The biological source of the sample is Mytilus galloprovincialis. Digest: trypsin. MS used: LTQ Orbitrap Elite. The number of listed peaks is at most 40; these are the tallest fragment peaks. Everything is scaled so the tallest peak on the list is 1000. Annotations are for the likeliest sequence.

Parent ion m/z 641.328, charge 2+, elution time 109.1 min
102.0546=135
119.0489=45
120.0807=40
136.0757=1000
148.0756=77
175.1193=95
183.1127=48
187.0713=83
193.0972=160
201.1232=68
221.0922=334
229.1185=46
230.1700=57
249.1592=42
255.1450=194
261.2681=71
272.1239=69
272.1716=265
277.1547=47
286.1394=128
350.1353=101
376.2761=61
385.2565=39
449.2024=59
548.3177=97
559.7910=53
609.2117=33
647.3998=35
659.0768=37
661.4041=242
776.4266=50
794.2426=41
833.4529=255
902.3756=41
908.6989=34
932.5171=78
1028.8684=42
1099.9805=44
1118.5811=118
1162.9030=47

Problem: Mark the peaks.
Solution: 175.1193 y1; 272.1716 y2; 385.2565 y3; 548.3177 y4; 661.4041 y5; 776.4266 y6; 833.4529 y7; 932.5171 y8; 1118.5811 y10; 559.7910 y10²⁺; 221.0922 b2; 350.1353 b3; 449.2024 b4; 255.1450 y2-NH3; 193.0972 a2; 187.0713 internal GE; 201.1232 internal EV-CO; 229.1185 internal EV; 249.1592 internal IY-CO; 272.1239 internal VGD; 277.1547 internal IY; 286.1394 internal GEV; 102.0546 immonium E; 136.0757 immonium Y

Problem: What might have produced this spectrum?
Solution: YGEVGDIYIPR
Estimated probability: 90%
Close rivals: YGDIGDIYIPR - 5%